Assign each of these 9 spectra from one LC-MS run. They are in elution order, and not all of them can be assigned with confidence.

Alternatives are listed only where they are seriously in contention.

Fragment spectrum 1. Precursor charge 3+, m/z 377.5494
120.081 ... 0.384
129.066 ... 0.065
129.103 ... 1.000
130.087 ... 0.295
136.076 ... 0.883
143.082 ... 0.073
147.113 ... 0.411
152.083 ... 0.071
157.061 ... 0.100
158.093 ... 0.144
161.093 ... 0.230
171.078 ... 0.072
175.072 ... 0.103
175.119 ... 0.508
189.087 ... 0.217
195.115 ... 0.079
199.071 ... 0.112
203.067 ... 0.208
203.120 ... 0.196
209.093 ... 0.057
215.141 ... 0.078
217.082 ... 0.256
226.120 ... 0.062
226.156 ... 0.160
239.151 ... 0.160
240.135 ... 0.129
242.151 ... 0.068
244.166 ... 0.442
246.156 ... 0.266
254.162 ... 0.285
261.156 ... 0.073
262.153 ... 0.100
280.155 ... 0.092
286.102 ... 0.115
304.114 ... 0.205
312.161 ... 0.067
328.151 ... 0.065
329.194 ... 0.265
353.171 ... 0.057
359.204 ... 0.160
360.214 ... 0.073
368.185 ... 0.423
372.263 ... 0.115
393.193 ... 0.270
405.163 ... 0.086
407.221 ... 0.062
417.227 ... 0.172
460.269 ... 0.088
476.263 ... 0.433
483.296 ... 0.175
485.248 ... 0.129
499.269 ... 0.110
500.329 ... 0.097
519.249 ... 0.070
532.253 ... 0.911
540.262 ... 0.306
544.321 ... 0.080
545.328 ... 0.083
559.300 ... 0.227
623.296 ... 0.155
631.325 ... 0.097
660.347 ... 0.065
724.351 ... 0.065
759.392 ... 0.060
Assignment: RPYDVQKPK (firm, 99%)
Molecular formula: C51H83N15O14
Share of listed intensity explained: 41%
Peptide ends: one end was not made by the enzyme
Marked peaks: y1-H2O at 129.103, y1-NH3 at 130.087, Imm-Y at 136.076, y1 at 147.113, y2-H2O at 226.156, y4-NH3(2+) at 242.151, y2 at 244.166, b2 at 254.162, y3 at 372.263, b3 at 417.227, y4-NH3 at 483.296, y4 at 500.329, b4 at 532.253, b5 at 631.325, b6 at 759.392

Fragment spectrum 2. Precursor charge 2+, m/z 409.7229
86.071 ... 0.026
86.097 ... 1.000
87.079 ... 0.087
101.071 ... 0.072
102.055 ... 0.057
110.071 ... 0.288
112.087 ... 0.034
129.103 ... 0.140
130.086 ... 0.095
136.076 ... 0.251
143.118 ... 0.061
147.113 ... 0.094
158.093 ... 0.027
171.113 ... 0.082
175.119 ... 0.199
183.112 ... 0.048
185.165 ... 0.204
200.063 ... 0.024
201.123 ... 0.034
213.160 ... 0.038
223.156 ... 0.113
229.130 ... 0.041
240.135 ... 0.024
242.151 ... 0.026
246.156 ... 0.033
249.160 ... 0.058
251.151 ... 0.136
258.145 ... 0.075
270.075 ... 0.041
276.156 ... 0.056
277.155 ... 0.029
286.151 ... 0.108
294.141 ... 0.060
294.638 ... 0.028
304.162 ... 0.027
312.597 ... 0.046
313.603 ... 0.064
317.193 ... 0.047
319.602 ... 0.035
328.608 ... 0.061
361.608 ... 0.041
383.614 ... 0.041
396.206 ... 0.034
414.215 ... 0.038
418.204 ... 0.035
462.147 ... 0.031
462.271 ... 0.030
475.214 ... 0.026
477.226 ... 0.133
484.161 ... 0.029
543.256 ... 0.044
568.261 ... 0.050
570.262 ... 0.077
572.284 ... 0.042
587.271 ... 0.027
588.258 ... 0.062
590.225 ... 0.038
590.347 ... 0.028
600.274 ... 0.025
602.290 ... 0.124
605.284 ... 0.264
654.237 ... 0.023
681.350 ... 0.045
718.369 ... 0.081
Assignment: VLQC(cam)AAR as its M+1 isotope (firm, 99%)
Molecular formula: C33H60N12O10S
Share of listed intensity explained: 43%
Marked peaks: Imm-L/I at 86.097, Imm-Q at 101.071, Imm-R-NH3 at 112.087, y1-NH3 at 158.093, y1 at 175.119, a2 at 185.165, b2 at 213.160, y2-NH3 at 229.130, int. LQ at 242.151, y2 at 246.156, y3 at 317.193, y4 at 477.226, b5 at 572.284, y5-NH3 at 588.258, y5 at 605.284, y6 at 718.369

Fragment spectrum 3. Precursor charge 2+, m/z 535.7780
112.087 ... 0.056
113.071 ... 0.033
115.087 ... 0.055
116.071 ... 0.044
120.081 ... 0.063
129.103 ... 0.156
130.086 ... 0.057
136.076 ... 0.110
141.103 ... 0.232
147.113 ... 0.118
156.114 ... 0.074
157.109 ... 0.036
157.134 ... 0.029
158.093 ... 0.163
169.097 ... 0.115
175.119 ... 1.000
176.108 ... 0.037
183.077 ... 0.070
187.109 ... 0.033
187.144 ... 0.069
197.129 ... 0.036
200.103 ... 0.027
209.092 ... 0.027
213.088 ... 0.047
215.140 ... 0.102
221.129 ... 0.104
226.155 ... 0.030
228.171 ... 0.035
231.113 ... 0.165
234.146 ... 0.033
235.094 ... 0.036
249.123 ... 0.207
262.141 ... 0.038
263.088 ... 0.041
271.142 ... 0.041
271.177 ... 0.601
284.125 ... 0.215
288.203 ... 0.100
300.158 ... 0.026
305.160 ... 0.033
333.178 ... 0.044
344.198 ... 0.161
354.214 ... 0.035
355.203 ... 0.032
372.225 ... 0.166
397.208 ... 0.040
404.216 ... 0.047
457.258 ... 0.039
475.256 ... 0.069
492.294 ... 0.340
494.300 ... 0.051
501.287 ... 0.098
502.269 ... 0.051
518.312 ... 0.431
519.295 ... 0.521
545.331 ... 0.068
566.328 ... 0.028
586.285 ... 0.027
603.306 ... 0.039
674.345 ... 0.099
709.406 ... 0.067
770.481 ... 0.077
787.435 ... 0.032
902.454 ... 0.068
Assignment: (+26)-AADLAQAAADK (good, 85%)
Share of listed intensity explained: 20%
Marked peaks: y1-H2O at 129.103, y1-NH3 at 130.086, a2 at 141.103, y1 at 147.113, b2 at 169.097, y2 at 262.141, b3 at 284.125, y3 at 333.178, b4 at 397.208, y4 at 404.216, y5 at 475.256, y6-NH3 at 586.285, y6 at 603.306, y7 at 674.345, y8 at 787.435, y9 at 902.454

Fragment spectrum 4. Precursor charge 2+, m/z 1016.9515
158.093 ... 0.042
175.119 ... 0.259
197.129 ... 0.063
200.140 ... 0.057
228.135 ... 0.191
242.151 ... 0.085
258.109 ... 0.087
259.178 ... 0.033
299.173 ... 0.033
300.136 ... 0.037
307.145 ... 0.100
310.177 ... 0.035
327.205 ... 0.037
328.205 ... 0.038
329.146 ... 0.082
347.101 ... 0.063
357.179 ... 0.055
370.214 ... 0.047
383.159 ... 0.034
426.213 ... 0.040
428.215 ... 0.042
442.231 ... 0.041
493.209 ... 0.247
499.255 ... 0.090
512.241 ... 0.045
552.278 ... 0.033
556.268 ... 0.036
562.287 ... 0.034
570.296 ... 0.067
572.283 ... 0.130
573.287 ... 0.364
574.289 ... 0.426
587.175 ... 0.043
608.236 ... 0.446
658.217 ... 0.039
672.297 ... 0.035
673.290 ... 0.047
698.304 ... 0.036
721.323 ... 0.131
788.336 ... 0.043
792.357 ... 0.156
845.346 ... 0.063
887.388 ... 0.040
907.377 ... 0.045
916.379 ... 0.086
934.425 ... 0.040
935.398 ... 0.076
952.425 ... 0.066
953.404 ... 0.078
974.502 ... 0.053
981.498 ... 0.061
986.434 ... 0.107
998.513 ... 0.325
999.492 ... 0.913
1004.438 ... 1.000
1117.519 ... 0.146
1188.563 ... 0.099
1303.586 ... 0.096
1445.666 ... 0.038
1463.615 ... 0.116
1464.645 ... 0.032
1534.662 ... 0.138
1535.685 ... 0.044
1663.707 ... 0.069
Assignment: AAVQEAC(cam)DALPDALN(deam)GEC(cam)K (firm, 99%)
Molecular formula: C82H133N23O33S2
Share of listed intensity explained: 52%
Marked peaks: int. VQ-CO at 200.140, int. VQ at 228.135, b3 at 242.151, int. QE at 258.109, int. AVQ at 299.173, y2 at 307.145, int. QEA at 329.146, int. AC(cam)D at 347.101, int. VQE at 357.179, b4 at 370.214, int. AVQE at 428.215, y4 at 493.209, b5 at 499.255, b6-H2O at 552.278, b6 at 570.296, y5 at 608.236, y6 at 721.323, y7 at 792.357, b8 at 845.346, y16-H2O(2+) at 887.388, y8 at 907.377, b9 at 916.379, y9-H2O at 986.434, y9 at 1004.438, y10 at 1117.519, y11 at 1188.563, y12 at 1303.586, y13 at 1463.615, y14 at 1534.662, y15 at 1663.707

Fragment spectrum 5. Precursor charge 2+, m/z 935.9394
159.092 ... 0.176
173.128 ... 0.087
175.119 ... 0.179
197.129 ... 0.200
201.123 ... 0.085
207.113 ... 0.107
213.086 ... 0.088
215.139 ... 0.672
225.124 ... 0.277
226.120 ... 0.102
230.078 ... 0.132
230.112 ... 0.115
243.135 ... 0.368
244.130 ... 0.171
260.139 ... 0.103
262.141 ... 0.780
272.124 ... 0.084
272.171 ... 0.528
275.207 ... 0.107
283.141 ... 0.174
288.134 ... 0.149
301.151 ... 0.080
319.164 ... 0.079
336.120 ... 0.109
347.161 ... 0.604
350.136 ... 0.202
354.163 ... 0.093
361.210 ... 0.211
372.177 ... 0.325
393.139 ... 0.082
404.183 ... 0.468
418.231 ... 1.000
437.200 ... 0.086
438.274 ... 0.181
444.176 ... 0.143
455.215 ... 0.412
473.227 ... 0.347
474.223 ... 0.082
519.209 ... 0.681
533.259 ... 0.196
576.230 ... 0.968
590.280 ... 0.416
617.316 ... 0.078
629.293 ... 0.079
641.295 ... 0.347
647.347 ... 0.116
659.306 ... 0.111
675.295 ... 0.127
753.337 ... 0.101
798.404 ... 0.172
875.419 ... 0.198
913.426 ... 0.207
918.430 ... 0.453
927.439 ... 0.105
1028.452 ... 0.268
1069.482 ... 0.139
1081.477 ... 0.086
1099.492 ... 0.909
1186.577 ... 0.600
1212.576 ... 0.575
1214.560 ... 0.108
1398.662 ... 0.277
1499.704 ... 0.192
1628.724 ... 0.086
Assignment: (ac)-SLETWIADDTSGDYKK (fair, 80%)
Marked peaks: Imm-W at 159.092, a2 at 215.139, b2-H2O at 225.124, b2 at 243.135, y2 at 275.207, int. GDY at 336.120, b3-H2O at 354.163, b3 at 372.177, y3 at 438.274, b4-H2O at 455.215, b4 at 473.227, b5-H2O at 641.295, b5 at 659.306, y7 at 798.404, y8 at 913.426, precursor-NH3(2+) at 927.439, y9 at 1028.452, y10-H2O at 1081.477, y10 at 1099.492, y11 at 1212.576, y12 at 1398.662, y13 at 1499.704

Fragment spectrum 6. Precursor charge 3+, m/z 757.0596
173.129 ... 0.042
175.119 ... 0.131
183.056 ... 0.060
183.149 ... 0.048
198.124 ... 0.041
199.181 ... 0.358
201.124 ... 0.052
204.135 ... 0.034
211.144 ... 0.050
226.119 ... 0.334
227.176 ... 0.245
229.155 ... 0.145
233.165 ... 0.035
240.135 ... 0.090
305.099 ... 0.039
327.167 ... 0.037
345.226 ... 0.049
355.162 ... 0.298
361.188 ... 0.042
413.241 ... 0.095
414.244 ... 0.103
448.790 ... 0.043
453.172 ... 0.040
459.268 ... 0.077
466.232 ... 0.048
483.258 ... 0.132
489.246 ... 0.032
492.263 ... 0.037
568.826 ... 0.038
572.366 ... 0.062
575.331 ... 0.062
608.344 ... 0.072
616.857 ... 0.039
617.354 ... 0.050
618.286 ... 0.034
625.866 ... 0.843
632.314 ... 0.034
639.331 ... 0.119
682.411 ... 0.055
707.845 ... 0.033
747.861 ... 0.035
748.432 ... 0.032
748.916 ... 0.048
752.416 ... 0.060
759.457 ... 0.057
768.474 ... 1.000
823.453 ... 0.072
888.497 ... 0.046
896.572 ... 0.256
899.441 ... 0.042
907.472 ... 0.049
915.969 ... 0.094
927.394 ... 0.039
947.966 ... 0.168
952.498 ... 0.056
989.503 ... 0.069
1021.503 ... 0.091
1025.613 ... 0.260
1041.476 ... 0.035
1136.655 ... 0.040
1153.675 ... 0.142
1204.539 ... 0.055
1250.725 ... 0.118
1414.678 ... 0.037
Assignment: IIFPTEKDEDKEAIFIM(ox)GR as its M+1 isotope (firm, 98%)
Molecular formula: C102H162N24O32S
Share of listed intensity explained: 25%
Marked peaks: y1 at 175.119, a2 at 199.181, b2 at 227.176, y4 at 492.263, y5-CH4SO at 575.331, y16(3+) at 632.314, y5 at 639.331, y6 at 752.416, y7-CH4SO at 759.457, y7 at 823.453, y8-CH4SO at 888.497, y15(2+) at 899.441, y16-CH4SO(2+) at 915.969, y16(2+) at 947.966, y8 at 952.498, y17-CH4SO(2+) at 989.503, y17(2+) at 1021.503

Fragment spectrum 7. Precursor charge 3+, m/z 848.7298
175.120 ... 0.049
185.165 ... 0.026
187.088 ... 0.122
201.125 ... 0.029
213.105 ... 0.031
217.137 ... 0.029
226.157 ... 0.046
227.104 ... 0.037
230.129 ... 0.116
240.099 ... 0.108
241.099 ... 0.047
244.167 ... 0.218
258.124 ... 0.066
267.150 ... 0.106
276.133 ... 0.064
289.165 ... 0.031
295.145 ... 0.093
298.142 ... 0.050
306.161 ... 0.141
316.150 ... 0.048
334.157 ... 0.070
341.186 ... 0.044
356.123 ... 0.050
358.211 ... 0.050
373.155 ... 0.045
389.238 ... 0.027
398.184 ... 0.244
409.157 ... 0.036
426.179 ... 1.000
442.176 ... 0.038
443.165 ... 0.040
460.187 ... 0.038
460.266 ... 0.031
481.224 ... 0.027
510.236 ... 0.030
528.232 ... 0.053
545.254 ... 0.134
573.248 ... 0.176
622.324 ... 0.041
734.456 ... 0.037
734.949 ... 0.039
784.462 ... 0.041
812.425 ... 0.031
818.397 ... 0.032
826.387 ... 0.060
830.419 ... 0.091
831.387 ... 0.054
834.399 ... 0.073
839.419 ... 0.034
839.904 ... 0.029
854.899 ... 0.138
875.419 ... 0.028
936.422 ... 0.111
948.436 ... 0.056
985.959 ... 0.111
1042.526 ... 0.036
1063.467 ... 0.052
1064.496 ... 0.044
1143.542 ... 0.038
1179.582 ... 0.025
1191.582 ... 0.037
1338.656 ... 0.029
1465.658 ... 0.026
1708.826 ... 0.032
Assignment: WADSIVYGPESFKDNPDTYNPK as its M+1 isotope (firm, 99%)
Molecular formula: C116H163N27O38
Share of listed intensity explained: 31%
Marked peaks: y2-H2O at 226.157, a2 at 230.129, y2 at 244.167, b2 at 258.124, int. DSI-H2O at 298.142, int. DSI at 316.150, y3-NH3 at 341.186, y3 at 358.211, b3 at 373.155, b4-H2O at 442.176, b4 at 460.187, y5 at 622.324, y14(2+) at 826.387, y7 at 834.399, y15(2+) at 854.899, y16(2+) at 936.422, y8 at 948.436, y17(2+) at 985.959, y9 at 1063.467, y20(2+) at 1143.542, y10 at 1191.582, y11 at 1338.656

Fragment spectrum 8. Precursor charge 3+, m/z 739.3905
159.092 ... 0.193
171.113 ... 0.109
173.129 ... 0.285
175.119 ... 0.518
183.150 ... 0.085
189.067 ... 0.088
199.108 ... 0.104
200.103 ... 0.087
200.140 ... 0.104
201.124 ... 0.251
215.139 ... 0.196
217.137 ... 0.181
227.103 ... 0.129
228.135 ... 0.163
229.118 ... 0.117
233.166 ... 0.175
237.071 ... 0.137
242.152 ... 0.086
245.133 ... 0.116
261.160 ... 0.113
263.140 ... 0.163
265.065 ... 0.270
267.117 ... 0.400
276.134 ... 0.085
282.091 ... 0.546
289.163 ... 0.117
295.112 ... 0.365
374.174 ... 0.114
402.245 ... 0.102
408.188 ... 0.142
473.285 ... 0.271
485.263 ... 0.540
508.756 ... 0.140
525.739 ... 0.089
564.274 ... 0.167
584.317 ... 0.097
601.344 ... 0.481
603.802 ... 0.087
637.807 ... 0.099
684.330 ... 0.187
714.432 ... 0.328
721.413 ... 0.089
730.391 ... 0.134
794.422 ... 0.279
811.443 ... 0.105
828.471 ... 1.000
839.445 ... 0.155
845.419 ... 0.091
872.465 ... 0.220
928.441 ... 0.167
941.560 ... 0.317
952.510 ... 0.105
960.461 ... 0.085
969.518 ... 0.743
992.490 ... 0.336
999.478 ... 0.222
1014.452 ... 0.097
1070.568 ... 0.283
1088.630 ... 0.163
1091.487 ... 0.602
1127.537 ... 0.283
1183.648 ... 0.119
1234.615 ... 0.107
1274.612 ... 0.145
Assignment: LSLM(ox)QHMAAQFINLQAINR as its M+1 isotope (tentative, 55%); LSLMQHM(ox)AAQFINLQAINR as its M+1 isotope (tentative, 40%)
The fragments leave the site open.
Marked peaks, taking the likeliest candidate: a2 at 173.129, y1 at 175.119, b2 at 201.124, y2 at 289.163, y3 at 402.245, y4 at 473.285, b10(2+) at 564.274, y5-NH3 at 584.317, y5 at 601.344, b11(2+) at 637.807, y6 at 714.432, y7-NH3 at 811.443, y7 at 828.471, b8 at 928.441, y8 at 941.560, b9 at 999.478, y9 at 1088.630, b10 at 1127.537, b11 at 1274.612

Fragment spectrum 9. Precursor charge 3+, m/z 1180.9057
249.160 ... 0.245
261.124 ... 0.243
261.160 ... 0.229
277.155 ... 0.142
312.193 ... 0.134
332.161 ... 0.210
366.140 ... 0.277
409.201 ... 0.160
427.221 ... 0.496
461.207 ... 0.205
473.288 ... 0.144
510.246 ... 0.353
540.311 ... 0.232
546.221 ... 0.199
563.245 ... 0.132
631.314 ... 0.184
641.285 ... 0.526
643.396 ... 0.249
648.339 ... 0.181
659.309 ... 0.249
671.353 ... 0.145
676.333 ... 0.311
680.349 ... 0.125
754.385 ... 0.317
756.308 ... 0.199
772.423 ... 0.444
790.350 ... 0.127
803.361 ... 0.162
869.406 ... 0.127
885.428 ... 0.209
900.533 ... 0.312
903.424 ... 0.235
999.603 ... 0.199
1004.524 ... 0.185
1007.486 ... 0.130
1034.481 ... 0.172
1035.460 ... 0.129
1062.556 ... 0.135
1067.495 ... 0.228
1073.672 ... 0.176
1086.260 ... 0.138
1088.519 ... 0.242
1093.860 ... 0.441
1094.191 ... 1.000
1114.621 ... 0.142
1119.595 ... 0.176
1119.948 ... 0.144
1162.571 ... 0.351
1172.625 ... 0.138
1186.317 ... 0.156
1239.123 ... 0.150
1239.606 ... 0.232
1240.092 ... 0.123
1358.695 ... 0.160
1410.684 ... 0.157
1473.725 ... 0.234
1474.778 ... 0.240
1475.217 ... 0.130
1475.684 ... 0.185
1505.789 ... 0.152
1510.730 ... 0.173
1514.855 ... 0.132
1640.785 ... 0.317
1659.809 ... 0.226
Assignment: LFPYAEEN(deam)VKDFLDAQWDDEDVKEAVNALR (tentative, 55%); LFPYAEENVKDFLDAQ(deam)WDDEDVKEAVNALR (speculative, 10%)
The fragments leave the site open.
Marked peaks, taking the likeliest candidate: b2 at 261.160, int. PYA at 332.161, int. PYAE at 461.207, y4 at 473.288, y6 at 643.396, y12-NH3(2+) at 671.353, y7 at 772.423, y15-H2O(2+) at 885.428, y8 at 900.533, y9 at 999.603, b17(2+) at 1034.481, y28(3+) at 1094.191, y10 at 1114.621, y21(2+) at 1239.123, y12 at 1358.695, y24(2+) at 1410.684, y13 at 1473.725, y25(2+) at 1475.217, y26(2+) at 1510.730, y28(2+) at 1640.785, y14 at 1659.809

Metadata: This one is from Bombyx mori. Sample details: material: whole animal; time: pupa, day 3 post-pupation; stage: pupa. The protease here was trypsin. Mass spectrometer: Orbitrap Exploris 480. Fragmentation method: HCD.